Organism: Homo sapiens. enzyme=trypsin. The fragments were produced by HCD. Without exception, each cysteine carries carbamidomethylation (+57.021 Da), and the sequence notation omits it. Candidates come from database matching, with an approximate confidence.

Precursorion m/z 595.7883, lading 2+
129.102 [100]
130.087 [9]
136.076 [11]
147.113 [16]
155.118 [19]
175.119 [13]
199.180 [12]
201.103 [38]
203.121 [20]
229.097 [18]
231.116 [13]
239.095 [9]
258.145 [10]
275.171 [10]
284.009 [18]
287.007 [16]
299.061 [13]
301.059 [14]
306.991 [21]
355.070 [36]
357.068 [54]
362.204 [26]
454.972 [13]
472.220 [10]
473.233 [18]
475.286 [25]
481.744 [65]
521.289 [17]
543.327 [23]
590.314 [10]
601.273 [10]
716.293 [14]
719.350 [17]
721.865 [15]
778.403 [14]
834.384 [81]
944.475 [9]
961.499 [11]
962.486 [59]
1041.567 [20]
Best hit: (+42.01)-WKDEDISQK [high, 99%]
Molecular formula: C52H79N13O19; Theoretical neutral mass: 1189.5615 Da; Protein match: Holocytochrome c-type synthase (HCCS, P53701); Organism: Homo sapiens; Neutral mass: 1189.562 Da; Order not fixed by the main ion series: none
Fragment assignments: y1 (147.113); y2 (275.171); y3 (362.204); y4 (475.286); y5 (590.314); y6 (719.350); y7 (834.384); y8 (962.486); y8++ (481.744); b1 (229.097); b3 (472.220); b5 (716.293); y1-H2O (129.102); y1-NH3 (130.087); y2-NH3 (258.145); y8-H2O (944.475); y8-NH3++ (473.233); a1 (201.103)